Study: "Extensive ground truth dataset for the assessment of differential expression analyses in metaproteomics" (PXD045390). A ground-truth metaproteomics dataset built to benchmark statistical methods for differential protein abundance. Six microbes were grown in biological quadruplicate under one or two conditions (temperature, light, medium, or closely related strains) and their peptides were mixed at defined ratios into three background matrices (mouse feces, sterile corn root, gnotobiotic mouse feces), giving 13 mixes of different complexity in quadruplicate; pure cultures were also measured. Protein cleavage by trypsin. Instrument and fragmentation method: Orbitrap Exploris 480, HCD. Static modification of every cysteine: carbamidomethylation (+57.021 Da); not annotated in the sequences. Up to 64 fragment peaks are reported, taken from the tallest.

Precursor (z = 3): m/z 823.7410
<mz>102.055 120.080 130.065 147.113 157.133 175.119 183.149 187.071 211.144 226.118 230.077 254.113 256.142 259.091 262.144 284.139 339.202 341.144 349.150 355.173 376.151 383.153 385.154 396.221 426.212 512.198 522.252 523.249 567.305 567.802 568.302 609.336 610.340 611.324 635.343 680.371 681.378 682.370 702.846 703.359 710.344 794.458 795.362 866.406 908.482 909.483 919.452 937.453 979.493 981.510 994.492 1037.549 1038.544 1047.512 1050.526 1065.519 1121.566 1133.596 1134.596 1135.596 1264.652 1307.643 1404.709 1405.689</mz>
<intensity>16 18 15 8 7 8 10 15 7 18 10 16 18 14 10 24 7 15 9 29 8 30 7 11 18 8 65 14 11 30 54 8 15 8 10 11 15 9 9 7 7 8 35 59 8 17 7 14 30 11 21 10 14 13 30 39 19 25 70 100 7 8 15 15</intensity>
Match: GAPLGPDDGTIAPWAALACLPYDK
How sure: near certain
Calculated mass: 2468.2046 Da
Mass error: -1.4 ppm
Intensity explained: 38%
Bonds covered: 15 of 23
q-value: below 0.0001
Neutral mass: 2468.201 Da
Order taken from the database: G1-P3, P6-I11, P21-Y22
Explained peaks: 147.113 y1, 226.118 b3, 262.144 y2, 339.202 b4, 355.173 int. APW, 376.151 int. PYD, 396.221 b5, 426.212 int. APWA, 522.252 y4, 635.343 y5, 702.846 y12++, 795.362 y6, 866.406 y7, 979.493 y8, 994.492 b11, 1047.512 b12-H2O, 1050.526 y9, 1065.519 b12, 1121.566 y10, 1307.643 y11, 1404.709 y12